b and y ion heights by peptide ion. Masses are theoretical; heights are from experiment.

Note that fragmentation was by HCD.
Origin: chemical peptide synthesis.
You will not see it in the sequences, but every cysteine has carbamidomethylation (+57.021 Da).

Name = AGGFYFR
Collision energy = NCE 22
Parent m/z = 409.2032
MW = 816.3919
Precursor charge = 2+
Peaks
129.066, 384 = b2; 175.119, 65 = y1; 186.087, 148 = b3; 316.663, 137 = y4 2+; 322.187, 205 = y2; 333.156, 61 = b4; 345.174, 68 = y5 2+; 373.685, 59 = y6 2+; 485.251, 999 = y3; 496.219, 15 = b5
632.319, 276 = y4; 689.341, 934 = y5; 746.362, 965 = y6

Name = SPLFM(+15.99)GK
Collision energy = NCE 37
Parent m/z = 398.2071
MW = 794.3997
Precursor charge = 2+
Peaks
147.113, 213 = y1; 185.092, 482 = b2; 204.134, 723 = y2; 298.176, 69 = b3; 351.170, 862 = y3; 354.691, 225 = y6 2+; 498.238, 999 = y4; 611.322, 663 = y5; 708.375, 20 = y6

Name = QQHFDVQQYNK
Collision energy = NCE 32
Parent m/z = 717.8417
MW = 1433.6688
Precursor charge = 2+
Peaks
147.113, 393 = y1; 257.124, 284 = b2; 261.156, 999 = y2; 394.183, 301 = b3; 424.219, 601 = y3; 442.206, 99 = b7 2+; 506.236, 94 = b8 2+; 541.252, 67 = b4; 552.278, 317 = y4; 589.783, 900 = y9 2+
656.279, 94 = b5; 680.336, 290 = y5; 755.347, 406 = b6; 779.405, 423 = y6; 883.406, 231 = b7; 894.432, 682 = y7; 1011.464, 121 = b8; 1041.500, 802 = y8; 1174.528, 55 = b9; 1178.559, 671 = y9
1288.571, 43 = b10

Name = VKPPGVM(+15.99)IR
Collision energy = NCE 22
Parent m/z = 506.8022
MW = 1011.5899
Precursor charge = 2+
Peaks
175.119, 1 = y1; 228.171, 79 = b2; 325.223, 4 = b3; 344.694, 6 = y6 2+; 393.221, 999 = y7 2+; 457.268, 17 = y8 2+; 479.298, 276 = b5; 591.328, 3 = y5; 688.381, 27 = y6; 785.434, 213 = y7

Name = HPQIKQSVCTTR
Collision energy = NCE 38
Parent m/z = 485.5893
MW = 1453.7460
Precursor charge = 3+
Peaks
175.119, 245 = y1; 235.119, 383 = b2; 269.126, 110 = y4 2+; 276.167, 116 = y2; 363.178, 87 = b3; 366.711, 14 = b6 2+; 377.214, 245 = y3; 476.262, 102 = b4; 490.253, 69 = y8 2+; 537.245, 999 = y4
546.795, 50 = y9 2+; 604.357, 21 = b5; 636.313, 329 = y5; 659.351, 116 = y11 2+; 723.345, 773 = y6; 851.404, 452 = y7; 979.499, 355 = y8; 1092.583, 231 = y9; 1220.642, 24 = y10

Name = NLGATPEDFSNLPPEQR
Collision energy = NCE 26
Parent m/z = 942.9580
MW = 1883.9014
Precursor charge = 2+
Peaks
175.119, 38 = y1; 228.134, 151 = b2; 285.156, 113 = b3; 303.178, 53 = y2; 356.193, 117 = b4; 432.220, 4 = y3; 457.241, 209 = b5; 529.273, 91 = y4; 626.326, 999 = y5; 666.315, 5 = y11 2+
683.336, 4 = b7; 714.841, 179 = y12 2+; 739.410, 69 = y6; 765.365, 115 = y13 2+; 798.363, 13 = b8; 829.394, 50 = y15 2+; 853.453, 43 = y7; 885.936, 22 = y16 2+; 940.485, 95 = y8; 945.431, 17 = b9
1032.463, 35 = b10; 1087.553, 66 = y9; 1146.506, 21 = b11; 1202.580, 45 = y10; 1259.590, 145 = b12; 1331.623, 19 = y11; 1356.643, 6 = b13; 1428.675, 483 = y12; 1529.723, 75 = y13; 1600.760, 5 = y14
1657.782, 21 = y15

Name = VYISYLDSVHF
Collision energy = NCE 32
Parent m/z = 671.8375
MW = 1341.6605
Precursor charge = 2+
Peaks
166.086, 124 = y1; 263.139, 999 = b2; 303.145, 879 = y2; 376.223, 81 = b3; 402.214, 75 = y3; 440.714, 23 = y7 2+; 463.255, 51 = b4; 489.246, 161 = y4; 604.273, 247 = y5; 626.318, 16 = b5
717.357, 270 = y6; 880.420, 248 = y7; 967.452, 787 = y8; 1080.536, 488 = y9; 1243.599, 65 = y10

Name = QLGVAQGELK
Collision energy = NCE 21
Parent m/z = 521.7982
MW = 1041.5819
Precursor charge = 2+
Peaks
147.113, 66 = y1; 242.150, 240 = b2; 260.197, 94 = y2; 299.171, 39 = b3; 323.182, 20 = y6 2+; 372.716, 34 = y7 2+; 389.239, 12 = y3; 398.240, 65 = b4; 401.227, 89 = y8 2+; 446.261, 233 = y4
457.769, 24 = y9 2+; 469.277, 30 = b5; 574.320, 220 = y5; 597.336, 11 = b6; 645.357, 999 = y6; 744.425, 46 = y7; 783.400, 18 = b8; 801.446, 534 = y8; 896.484, 13 = b9; 914.531, 31 = y9

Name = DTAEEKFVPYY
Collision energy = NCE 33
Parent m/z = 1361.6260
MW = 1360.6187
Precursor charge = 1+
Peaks
217.082, 52 = b2; 288.119, 92 = b3; 345.145, 39 = y2; 417.162, 359 = b4; 442.197, 110 = y3; 541.266, 37 = y4; 546.204, 425 = b5; 674.299, 190 = b6; 688.334, 33 = y5; 816.429, 23 = y6
821.368, 999 = b7; 920.436, 503 = b8; 945.472, 7 = y7; 1017.489, 20 = b9; 1180.552, 9 = b10

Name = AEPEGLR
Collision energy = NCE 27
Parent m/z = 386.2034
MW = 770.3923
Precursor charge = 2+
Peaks
175.119, 105 = y1; 201.087, 135 = b2; 286.164, 999 = y5 2+; 345.224, 172 = y3; 474.267, 178 = y4; 571.320, 722 = y5

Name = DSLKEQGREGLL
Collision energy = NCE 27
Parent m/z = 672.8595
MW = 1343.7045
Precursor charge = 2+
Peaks
132.102, 30 = y1; 203.066, 86 = b2; 245.186, 17 = y2; 316.150, 42 = b3; 431.250, 13 = y4; 444.245, 65 = b4; 457.738, 35 = b8 2+; 515.288, 610 = y9 2+; 522.259, 81 = b9 2+; 550.770, 71 = b10 2+
571.830, 341 = y10 2+; 573.288, 233 = b5; 587.351, 33 = y5; 607.312, 490 = b11 2+; 615.346, 584 = y11 2+; 644.373, 370 = y6; 701.346, 110 = b6; 772.431, 517 = y7; 901.474, 999 = y8; 914.469, 35 = b8
1029.569, 291 = y9; 1100.533, 19 = b10; 1142.653, 20 = y10; 1213.617, 15 = b11